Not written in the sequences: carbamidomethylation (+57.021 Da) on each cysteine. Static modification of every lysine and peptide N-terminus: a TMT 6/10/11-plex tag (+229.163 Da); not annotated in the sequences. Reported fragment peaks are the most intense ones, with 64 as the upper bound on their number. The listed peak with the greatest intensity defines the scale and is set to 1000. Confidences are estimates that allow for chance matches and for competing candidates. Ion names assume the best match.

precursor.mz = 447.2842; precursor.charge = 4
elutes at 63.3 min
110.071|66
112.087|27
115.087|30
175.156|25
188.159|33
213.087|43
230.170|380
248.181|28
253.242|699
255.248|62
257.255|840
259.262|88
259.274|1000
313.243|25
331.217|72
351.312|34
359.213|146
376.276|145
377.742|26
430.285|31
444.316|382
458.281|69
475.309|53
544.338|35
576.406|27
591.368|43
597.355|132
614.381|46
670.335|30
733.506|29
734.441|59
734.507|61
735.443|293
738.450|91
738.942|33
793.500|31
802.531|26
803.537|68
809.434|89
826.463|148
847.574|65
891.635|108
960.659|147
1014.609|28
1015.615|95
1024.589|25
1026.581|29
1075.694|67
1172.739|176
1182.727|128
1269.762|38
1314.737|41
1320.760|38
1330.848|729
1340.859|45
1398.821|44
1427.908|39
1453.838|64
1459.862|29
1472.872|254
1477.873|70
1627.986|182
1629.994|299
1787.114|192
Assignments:
| m/z | ion |
|---|---|
| 112.087 | imm. R-NH3 |
| 230.170 | intact tag |
| 331.217 | a1 |
| 359.213 | b1 |
| 376.276 | y1 |
| 430.285 | a2 |
| 458.281 | b2 |
| 597.355 | b3-NH3 |
| 614.381 | b3 |
| 809.434 | b5-NH3 |
| 826.463 | b5 |
| 847.574 | y3 |
| 960.659 | y4 |
| 1075.694 | y5 |
| 1172.739 | y6 |
| 1427.908 | y8 |
Top candidate: EVRPDLNKK
Assignment confidence: very high, 99%
Alternative assignments: none
Monoisotopic mass: 1785.1081 Da | Mass error: -0.2 ppm | Cleavages seen: 7 of 8 | Protein match: TATA box-binding protein-associated factor RNA polymerase I subunit A (MGAL_10B002112, A0A8B6FTV0) | Position in protein: 18-26 | Precursor neutral mass: 1785.108 Da | Order not shown by the fragments: N7-K8

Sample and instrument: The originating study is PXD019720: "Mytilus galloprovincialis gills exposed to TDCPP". The sample under study is from Mytilus galloprovincialis. The sample: run type: fraction series; material: gills; mixed conditions: control, solvent control (acetone) and TDCPP 10 µg/L at 7 and 28 days; extract: high pH reversed-phase peptide fraction; fraction: fraction 6. Proteins were proteolysed with trypsin. Recorded on LTQ Orbitrap Elite.